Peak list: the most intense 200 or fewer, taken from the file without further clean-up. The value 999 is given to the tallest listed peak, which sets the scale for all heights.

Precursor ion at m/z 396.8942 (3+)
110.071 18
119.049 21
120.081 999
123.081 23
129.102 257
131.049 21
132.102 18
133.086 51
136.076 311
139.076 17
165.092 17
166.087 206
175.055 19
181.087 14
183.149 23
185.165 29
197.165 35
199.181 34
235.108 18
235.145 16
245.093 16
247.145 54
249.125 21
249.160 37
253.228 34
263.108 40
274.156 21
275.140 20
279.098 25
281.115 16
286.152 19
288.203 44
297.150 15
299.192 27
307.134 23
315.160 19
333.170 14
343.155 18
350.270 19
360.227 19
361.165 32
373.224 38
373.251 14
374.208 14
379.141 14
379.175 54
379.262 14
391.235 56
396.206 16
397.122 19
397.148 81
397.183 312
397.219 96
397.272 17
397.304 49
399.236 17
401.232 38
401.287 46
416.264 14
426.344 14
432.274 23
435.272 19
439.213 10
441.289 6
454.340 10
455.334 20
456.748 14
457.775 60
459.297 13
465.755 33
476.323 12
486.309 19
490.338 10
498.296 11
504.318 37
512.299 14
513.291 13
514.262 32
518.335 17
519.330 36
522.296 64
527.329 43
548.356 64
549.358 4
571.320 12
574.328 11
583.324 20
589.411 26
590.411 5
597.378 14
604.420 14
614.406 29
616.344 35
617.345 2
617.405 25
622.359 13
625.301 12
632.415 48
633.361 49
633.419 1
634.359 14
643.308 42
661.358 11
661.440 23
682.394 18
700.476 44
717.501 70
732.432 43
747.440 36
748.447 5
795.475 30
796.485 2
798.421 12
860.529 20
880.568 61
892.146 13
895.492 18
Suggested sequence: KYVKILYDF
Confidence: confident, 99%
Calculated monoisotopic mass: 1187.6590 Da
Precursor mass error: +1.4 ppm
Intensity explained: 39%
Cleavages seen: 6 of 8
From protein: Epidermal growth factor receptor kinase substrate 8-like protein 2 (EPS8L2, Q9H6S3)
Species: Homo sapiens
Neutral mass: 1187.661 Da
Residues the ladder does not order: K1-V3
Peak identities: 166.087 (y1); 281.115 (y2); 391.235 (b3); 519.330 (b4); 632.415 (b5); 373.251 (b6 2+); 512.299 (b8 2+); 274.156 (b2-H2O); 275.140 (b2-NH3); 373.224 (b3-H2O); 374.208 (b3-NH3); 614.406 (b5-H2O); 604.420 (a5); 279.098 (internal-YD); 454.340 (internal-VKIL); 504.318 (internal-YVKI); 518.335 (internal-KILY); 120.081 (imm(F)); 136.076 (imm(Y)); 633.419 (b5 isotope)

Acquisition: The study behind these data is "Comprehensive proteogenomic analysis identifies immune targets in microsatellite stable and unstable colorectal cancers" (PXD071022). Source species: Homo sapiens. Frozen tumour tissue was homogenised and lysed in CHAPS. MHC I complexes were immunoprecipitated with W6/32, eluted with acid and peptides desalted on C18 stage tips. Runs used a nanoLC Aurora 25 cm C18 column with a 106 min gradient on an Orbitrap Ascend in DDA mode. Experimental condition: material: primary tumor tissue (large intestine); clinical group: colorectal adenocarcinoma; extract: HLA class I peptides (W6/32 immunoprecipitation). Peptides analyzed as is, no protease digest. Which instrument? Orbitrap Ascend.